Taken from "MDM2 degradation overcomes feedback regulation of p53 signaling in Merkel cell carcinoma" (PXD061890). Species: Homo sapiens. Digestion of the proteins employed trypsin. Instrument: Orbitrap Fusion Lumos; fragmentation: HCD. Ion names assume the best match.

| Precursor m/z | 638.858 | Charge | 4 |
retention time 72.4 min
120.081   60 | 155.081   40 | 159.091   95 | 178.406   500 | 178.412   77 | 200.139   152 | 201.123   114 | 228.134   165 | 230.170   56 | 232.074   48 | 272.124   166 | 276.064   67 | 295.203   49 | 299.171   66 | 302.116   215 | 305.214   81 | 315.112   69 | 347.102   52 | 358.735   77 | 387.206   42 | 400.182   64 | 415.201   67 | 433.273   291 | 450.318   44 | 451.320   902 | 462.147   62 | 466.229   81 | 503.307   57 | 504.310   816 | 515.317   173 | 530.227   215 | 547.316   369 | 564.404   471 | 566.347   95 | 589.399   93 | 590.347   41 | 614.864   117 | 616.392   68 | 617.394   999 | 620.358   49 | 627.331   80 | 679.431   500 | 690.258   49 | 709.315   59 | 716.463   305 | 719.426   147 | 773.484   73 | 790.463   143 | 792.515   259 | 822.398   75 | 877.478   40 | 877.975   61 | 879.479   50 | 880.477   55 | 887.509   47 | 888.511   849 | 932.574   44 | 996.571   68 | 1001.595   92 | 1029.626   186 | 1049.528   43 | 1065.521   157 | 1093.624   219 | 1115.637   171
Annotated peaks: b(3) 617.394; y(1) 451.320; b(6) 888.511; b(2) 504.310; y(3) 679.431; y(2) 564.404; y(7)++ 547.316; b(4) 716.463; b(1) 433.273; y(4) 792.515; y(7) 1093.624; internal PGM[Oxidation]LD 530.227; internal PGM[Oxidation] 302.116; y(7)-CH4SO 1029.626; y(7)-CH4SO++ 515.317; b(8) 1115.637; internal VGD 272.124; internal IN 228.134; internal IN-CO 200.139; a(3) 589.399; b(7) 1001.595; cleaved tag 305.214; y(8)++ 627.331; b(5) 773.484; internal C[Carbamidomethyl]PG 315.112; y(6) 996.571; internal PGM[Oxidation]L 415.201; internal NIA 299.171; internal GDIN 400.182; internal C[Carbamidomethyl]PGM[Oxidation] 462.147; internal AC[Carbamidomethyl] 232.074; y(6)-CH4SO 932.574; internal PG 155.081
Top hit: [TMTpro]-QAIVGDINIAC[Carbamidomethyl]PGM[Oxidation]LDLK[TMTpro]
Estimated probability: 0.99
Other contenders: -
Modifications: a TMTpro tag on the N-terminus, carbamidomethylation on C11, oxidation on M14 and a TMTpro tag on K18 | Elemental formula: C99[13C]14H192N24[15N]4O33S2 | Monoisotopic mass: 2551.3999 Da | Explained intensity: 76% | Backbone bonds with an ion: 15 of 17 | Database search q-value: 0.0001 | Protein: Acyl-CoA-binding domain-containing protein 7 (ACBD7, Q8N6N7) | Measured neutral mass: 2551.403 Da | Order not shown by the fragments: I9-A10, G13-M14